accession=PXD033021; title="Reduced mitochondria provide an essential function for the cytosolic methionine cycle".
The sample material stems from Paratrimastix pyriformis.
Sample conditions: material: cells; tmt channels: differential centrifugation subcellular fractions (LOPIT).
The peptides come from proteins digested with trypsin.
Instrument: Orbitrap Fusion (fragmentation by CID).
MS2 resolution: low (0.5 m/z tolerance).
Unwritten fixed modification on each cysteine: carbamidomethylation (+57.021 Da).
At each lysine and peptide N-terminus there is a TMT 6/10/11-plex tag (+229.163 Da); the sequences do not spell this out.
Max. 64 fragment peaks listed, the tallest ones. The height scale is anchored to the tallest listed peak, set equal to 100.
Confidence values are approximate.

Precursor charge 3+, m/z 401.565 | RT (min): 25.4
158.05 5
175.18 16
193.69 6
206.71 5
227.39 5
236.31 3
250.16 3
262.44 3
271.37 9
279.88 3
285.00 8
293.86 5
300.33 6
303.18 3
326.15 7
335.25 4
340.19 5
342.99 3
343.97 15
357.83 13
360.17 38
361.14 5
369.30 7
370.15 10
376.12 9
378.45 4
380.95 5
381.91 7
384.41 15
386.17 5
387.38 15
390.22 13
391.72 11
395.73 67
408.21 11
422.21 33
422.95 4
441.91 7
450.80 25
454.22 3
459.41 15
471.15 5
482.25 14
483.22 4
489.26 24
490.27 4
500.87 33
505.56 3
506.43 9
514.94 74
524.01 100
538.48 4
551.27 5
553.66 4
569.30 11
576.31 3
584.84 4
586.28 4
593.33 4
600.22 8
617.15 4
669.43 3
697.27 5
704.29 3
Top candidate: RLSQEGQR
How sure: almost certain
Elemental formula: C46[13C]4H88N17[15N]O16
Calculated mass: 1201.6730 Da
Intensity explained: 45%
Cleavages seen: 7 of 7
Source protein: 40S ribosomal protein S19-1 (PAPYR_9405, A0ABQ8UC38)
Organism: Paratrimastix pyriformis
Neutral mass: 1201.673 Da
Residues the ladder does not order: none
Labelled peaks: 175.18 -> y1, 303.18 -> y2, 360.17 -> y3, 489.26 -> y4, 704.29 -> y6, 386.17 -> b1, 586.28 -> b3, 357.83 -> b4++, 422.21 -> b5++, 450.80 -> b6++, 514.94 -> b7++, 482.25 -> b2-NH3, 569.30 -> b3-NH3, 395.73 -> precursor-H2O+++, 361.14 -> y3 isotope, 483.22 -> b2-NH3 isotope, 490.27 -> y4 isotope